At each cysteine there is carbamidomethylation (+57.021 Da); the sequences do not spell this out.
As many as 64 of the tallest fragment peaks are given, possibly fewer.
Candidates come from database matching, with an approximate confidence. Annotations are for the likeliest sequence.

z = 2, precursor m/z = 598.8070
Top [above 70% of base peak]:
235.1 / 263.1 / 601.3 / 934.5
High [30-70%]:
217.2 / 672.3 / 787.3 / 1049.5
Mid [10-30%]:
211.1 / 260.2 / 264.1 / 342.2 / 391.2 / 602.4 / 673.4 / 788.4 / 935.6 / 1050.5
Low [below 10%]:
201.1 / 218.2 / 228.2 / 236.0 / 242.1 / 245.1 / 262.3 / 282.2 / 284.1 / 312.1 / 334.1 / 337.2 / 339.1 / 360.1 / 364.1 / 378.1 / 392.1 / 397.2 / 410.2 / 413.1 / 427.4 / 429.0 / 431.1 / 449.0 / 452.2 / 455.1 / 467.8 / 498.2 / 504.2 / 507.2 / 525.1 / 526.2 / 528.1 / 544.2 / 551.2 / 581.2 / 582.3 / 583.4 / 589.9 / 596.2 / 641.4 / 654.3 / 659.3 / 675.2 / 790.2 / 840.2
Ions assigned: 260.2 = y(2) +LK; 391.2 = y(3) +M; 504.2 = y(4) +L; 601.3 = y(5) +P; 672.3 = y(6) +A; 787.3 = y(7) +D; 934.5 = y(8) +F; 467.8 = y(8) 2+; 1049.5 = y(9) +D; 263.1 = b(2) +FD; 410.2 = b(3) +F; 525.1 = b(4) +D; 596.2 = b(5) +A; 1050.5 = b(9); 242.1 = y(2)-H2O; 583.4 = y(5)-H2O; 245.1 = b(2)-H2O; 507.2 = b(4)-H2O; 675.2 = b(6)-H2O; 235.1 = a(2); 589.9 = precursor-H2O 2+; 602.4 = y(5) 13C; 673.4 = y(6) 13C; 788.4 = y(7) 13C; 935.6 = y(8) 13C
Interpretation: FDFDAPLMLK
Probability: 99%
Modifications: none; Formula: C57H85N11O15S; Mass error: +3.9 ppm; Share of listed intensity explained: 71%; Bond coverage: 9 of 9; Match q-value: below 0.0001; From protein: L-Ala-D/L-Glu epimerase (ykfB, O34508); Residues: 320-329; Organism: Bacillus subtilis; Residues whose order the peaks leave open: none

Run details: Species of origin: Bacillus subtilis subsp. subtilis NCIB 3610 = ATCC 6051 = DSM 10. Sample conditions: strain: NCIB 3610; material: pellicle biofilm cells; time: 28 h. Proteins were cut into peptides with trypsin. Dissociation method: HCD. Fragment m/z values are accurate only to about 0.5.